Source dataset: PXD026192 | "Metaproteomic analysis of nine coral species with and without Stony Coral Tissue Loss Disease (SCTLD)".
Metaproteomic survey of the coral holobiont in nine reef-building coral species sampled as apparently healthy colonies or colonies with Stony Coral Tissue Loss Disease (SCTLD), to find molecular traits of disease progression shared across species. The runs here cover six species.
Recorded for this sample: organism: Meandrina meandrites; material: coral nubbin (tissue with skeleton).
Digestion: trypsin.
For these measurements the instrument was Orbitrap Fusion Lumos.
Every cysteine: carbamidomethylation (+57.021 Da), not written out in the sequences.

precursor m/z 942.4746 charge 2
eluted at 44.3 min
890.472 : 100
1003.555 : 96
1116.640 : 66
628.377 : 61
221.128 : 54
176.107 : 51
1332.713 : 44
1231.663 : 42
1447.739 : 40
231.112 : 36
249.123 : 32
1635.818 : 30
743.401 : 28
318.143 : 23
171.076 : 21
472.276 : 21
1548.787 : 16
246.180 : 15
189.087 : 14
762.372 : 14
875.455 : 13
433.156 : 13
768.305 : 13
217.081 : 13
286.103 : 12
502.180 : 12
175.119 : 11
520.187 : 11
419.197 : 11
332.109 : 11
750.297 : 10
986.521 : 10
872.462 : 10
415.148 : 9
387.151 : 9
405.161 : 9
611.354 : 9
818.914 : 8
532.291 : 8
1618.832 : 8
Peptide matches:
1. FTSTDTDIIFN(deam)RPEVK (99%)
Chemical formula: C84H130N20O29 | Mass error: +1.8 ppm | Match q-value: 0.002 | Order not shown by the fragments: F1-T2, P13-E14, V15-K16
Peak identities: 246.180 -> y2, 472.276 -> y4, 628.377 -> y5, 743.401 -> y6, 890.472 -> y7, 1003.555 -> y8, 1116.640 -> y9, 1231.663 -> y10, 1332.713 -> y11, 1447.739 -> y12, 1548.787 -> y13, 1635.818 -> y14, 249.123 -> b2, 768.305 -> b7, 611.354 -> y5-NH3, 872.462 -> y7-H2O, 986.521 -> y8-NH3, 231.112 -> b2-H2O, 318.143 -> b3-H2O, 419.197 -> b4-H2O, 750.297 -> b7-H2O, 221.128 -> a2, 171.076 -> TS-H2O internal, 189.087 -> TS internal, 217.081 -> TD internal, 332.109 -> DTD internal, 405.161 -> TSTD internal, 433.156 -> TDTD internal, 532.291 -> IFN(deam)R internal